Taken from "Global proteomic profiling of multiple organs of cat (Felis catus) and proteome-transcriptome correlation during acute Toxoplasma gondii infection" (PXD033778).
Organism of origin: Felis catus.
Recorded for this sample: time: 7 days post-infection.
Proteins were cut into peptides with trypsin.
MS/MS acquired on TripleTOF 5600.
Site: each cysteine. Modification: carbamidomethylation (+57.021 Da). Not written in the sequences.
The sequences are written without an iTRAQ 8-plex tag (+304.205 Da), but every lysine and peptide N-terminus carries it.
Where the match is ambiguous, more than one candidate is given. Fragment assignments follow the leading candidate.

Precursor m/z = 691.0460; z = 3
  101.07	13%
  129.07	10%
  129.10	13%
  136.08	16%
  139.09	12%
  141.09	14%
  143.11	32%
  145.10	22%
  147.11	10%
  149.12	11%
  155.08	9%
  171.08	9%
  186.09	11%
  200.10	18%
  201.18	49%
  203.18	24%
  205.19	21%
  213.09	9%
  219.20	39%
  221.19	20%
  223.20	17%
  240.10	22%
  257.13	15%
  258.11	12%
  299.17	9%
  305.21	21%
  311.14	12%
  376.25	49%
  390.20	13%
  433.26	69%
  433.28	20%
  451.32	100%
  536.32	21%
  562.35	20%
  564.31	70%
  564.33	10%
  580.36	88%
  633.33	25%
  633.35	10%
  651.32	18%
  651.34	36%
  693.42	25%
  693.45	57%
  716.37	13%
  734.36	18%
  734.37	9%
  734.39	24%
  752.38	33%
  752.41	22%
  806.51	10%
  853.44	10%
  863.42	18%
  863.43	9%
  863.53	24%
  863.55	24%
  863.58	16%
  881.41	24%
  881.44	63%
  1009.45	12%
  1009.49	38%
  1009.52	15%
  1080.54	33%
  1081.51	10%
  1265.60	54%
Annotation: 451.32: y1; 580.36: y2; 693.45: y3; 806.51: y4; 863.55: y5; 376.25: b1; 433.26: b2; 564.31: b3; 651.34: b4; 752.38: b5; 881.44: b6; 1009.49: b7; 1080.54: b8; 1265.60: b10; 562.35: y2-H2O; 633.33: b4-H2O; 734.39: b5-H2O; 863.43: b6-H2O; 536.32: a3; 186.09: int(QG); 200.10: int(QA); 305.21: cleaved tag
Top hit: AGMSTEQAQGLLEK
Conf.: 99%
Chemical formula: C74[13C]14H151N23[15N]2O29S; Matched intensity: 55%; Cleavages seen: 13 of 13; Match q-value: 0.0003; Source protein: DSBA-like thioredoxin domain-containing protein (GSTK1, A0ABI7Y9V5); Position in protein: 145-158; Protein's organism: Felis catus; Precursor neutral mass: 2070.116 Da; Stretches of unproven order: none